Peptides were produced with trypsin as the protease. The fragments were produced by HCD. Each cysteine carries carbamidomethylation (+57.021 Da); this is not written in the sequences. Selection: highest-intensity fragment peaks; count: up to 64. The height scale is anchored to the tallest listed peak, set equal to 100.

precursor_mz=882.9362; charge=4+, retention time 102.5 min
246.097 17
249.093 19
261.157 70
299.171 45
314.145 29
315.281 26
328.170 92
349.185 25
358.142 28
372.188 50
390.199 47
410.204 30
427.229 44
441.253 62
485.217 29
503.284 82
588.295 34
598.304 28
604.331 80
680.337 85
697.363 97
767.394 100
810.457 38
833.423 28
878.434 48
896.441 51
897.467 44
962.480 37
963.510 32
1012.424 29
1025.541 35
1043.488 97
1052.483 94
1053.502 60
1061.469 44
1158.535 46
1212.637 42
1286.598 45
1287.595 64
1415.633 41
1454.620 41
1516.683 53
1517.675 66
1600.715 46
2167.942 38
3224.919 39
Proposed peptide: INAQGNVLSQWTLPM(+15.99)VLMTEQDFEYTLENK (about even) or INAQGNVLSQWTLPMVLM(+15.99)TEQDFEYTLENK (about even)
The fragments leave the site open.
Neutral mass: 3527.716 Da
Peak identities for the leading candidate:
246.097 17 ?
249.093 19 ?
261.157 70 y2+
299.171 45 b3+
314.145 29 int. NAQ
315.281 26 ?
328.170 92 ?
349.185 25 ?
358.142 28 ?
372.188 50 y3-H2O+
390.199 47 y3+
410.204 30 b4-NH3+
427.229 44 b4+
441.253 62 ?
485.217 29 ?
503.284 82 y4+
588.295 34 ?
598.304 28 ?
604.331 80 y5+
680.337 85 b7-NH3+
697.363 97 b7+
767.394 100 y6+
810.457 38 b8+
833.423 28 ?
878.434 48 prec-H2O++++
896.441 51 y7+
897.467 44 ?
962.480 37 ?
963.510 32 ?
1012.424 29 ?
1025.541 35 b10+
1043.488 97 ?
1052.483 94 y17++
1053.502 60 ?
1061.469 44 ?
1158.535 46 y9+
1212.637 42 ?
1286.598 45 y10+
1287.595 64 y10+ M+1
1415.633 41 y11+
1454.620 41 ?
1516.683 53 y12+
1517.675 66 y12+ M+1
1600.715 46 ?
2167.942 38 ?
3224.919 39 ?